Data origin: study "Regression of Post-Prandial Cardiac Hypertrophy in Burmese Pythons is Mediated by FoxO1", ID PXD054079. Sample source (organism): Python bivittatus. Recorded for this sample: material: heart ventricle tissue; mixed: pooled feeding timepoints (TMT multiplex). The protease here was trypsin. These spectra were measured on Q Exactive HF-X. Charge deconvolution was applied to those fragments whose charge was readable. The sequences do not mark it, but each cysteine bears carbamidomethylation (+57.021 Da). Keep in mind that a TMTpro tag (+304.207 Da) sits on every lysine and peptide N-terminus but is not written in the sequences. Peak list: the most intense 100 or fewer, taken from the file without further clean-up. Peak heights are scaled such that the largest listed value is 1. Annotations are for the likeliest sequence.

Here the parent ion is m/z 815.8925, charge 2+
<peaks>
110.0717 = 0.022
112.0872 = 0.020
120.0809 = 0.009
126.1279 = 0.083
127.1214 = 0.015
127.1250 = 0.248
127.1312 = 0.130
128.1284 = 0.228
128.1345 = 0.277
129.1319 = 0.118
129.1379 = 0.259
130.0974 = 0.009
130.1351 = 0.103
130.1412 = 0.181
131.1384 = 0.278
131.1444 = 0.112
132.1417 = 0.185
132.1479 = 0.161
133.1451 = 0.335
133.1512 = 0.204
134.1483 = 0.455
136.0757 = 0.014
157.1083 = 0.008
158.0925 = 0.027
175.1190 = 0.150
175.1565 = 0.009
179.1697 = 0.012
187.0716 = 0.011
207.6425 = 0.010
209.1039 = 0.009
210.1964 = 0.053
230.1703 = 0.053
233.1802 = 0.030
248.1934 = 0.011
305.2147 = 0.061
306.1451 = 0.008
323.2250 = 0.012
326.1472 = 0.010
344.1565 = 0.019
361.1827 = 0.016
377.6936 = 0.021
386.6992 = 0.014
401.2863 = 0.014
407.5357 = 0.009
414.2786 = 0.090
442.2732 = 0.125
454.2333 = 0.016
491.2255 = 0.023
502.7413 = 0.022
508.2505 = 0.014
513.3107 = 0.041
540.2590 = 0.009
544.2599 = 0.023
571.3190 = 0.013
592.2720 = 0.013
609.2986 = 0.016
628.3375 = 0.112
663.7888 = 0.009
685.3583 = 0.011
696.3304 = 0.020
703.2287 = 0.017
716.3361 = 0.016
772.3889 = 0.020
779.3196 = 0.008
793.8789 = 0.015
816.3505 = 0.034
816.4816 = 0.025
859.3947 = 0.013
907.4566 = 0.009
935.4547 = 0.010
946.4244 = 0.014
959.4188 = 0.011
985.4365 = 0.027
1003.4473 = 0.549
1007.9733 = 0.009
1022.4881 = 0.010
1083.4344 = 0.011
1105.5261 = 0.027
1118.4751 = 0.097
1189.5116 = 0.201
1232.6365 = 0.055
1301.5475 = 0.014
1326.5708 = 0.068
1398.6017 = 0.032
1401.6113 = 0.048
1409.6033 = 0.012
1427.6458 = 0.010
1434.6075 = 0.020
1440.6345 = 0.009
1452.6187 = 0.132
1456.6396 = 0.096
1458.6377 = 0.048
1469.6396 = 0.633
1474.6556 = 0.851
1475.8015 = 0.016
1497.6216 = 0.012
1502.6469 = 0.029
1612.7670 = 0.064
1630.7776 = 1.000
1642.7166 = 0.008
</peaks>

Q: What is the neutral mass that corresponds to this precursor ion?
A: First m/z − 1.00728, then × 2: 1629.770 Da.

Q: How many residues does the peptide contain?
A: Residue count: 12.

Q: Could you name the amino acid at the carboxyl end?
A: That is arginine (R).

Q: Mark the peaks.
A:
175.1190 y1+
361.1827 y3+
508.2505 y4+
609.2986 y5+
696.3304 y6+
859.3947 y7+
946.4244 y8+
1003.4473 y9+
1118.4751 y10+
1189.5116 y11+
442.2732 b1+
513.3107 b2+
628.3375 b3+
685.3583 b4+
772.3889 b5+
935.4547 b6+
1022.4881 b7+
157.1083 y1-H2O+
158.0925 y1-NH3+
344.1565 y3-NH3+
491.2255 y4-NH3+
592.2720 y5-NH3+
985.4365 y9-H2O+
502.7413 b7-H2O++
1105.5261 b8-H2O+
414.2786 a1+
907.4566 a6+
1630.7776 precursor+
306.1451 internal TFG
110.0717 Imm-H
112.0872 Imm-R-NH3
120.0809 Imm-F
136.0757 Imm-Y
305.2147 tag ion
126.1279 reporter ion
127.1214 reporter ion
127.1250 reporter ion
127.1312 reporter ion
128.1284 reporter ion
128.1345 reporter ion
129.1319 reporter ion
129.1379 reporter ion
130.1351 reporter ion
130.1412 reporter ion
131.1384 reporter ion
131.1444 reporter ion
132.1417 reporter ion
132.1479 reporter ion
133.1451 reporter ion
133.1512 reporter ion
134.1483 reporter ion

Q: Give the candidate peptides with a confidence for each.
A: HADGSYSTFGER
Assignment confidence: very high
Next best: n/a